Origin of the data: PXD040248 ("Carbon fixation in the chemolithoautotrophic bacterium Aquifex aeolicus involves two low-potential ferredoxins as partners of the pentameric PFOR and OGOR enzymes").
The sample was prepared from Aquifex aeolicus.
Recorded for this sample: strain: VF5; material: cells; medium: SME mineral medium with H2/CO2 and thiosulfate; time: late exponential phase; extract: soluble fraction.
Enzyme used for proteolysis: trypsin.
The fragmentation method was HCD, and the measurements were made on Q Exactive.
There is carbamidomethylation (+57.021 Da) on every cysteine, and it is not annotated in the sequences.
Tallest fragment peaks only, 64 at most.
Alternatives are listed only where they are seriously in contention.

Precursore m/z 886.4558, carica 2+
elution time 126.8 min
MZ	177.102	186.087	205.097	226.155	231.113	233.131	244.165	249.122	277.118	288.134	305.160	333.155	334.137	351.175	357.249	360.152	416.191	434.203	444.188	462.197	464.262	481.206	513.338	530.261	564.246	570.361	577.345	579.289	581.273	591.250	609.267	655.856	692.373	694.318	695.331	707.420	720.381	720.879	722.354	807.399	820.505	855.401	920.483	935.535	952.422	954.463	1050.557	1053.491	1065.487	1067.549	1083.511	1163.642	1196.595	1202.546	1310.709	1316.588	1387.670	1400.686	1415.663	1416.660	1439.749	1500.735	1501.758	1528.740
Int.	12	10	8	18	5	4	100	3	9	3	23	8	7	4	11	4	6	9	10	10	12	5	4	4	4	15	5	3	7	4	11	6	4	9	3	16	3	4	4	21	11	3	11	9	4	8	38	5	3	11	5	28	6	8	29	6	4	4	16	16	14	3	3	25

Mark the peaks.
244.17 [y2]; 357.25 [y3]; 513.34 [y5]; 570.36 [y6]; 707.42 [y7]; 820.51 [y8]; 935.54 [y9]; 1050.56 [y10]; 1163.64 [y11]; 1310.71 [y12]; 655.86 [y12++]; 1439.75 [y13]; 720.38 [y13++]; 186.09 [b3]; 333.16 [b4]; 462.20 [b5]; 609.27 [b6]; 722.35 [b7]; 1065.49 [b10]; 1202.55 [b11]; 1316.59 [b13]; 1415.66 [b14]; 1528.74 [b15]; 226.16 [y2-H2O]; 444.19 [b5-H2O]; 591.25 [b6-H2O]; 305.16 [a4]; 434.20 [a5]; 581.27 [a6]; 1387.67 [a14]; 177.10 [GF-CO internal]; 205.10 [GF internal]; 249.12 [FE-CO internal]; 277.12 [FE internal]; 334.14 [GFE internal]; 351.18 [HGGV internal]; 481.21 [GFEF internal]; 720.88 [y13++ isotope]; 1416.66 [b14 isotope]

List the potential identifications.
GAGFEFIDDIHGGVIPK (confident, 99%)

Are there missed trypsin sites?
The peptide contains none.

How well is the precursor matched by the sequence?
Calc. m/z 886.4543, error +1.7 ppm.

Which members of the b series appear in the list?
b3, b4, b5, b6, b7, b10, b11, b13, b14 and b15.

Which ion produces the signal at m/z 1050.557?
m/z: 1050.557 | Ion: y10 | Description: the last 10 residues (DDIHGGVIPK), charge 1+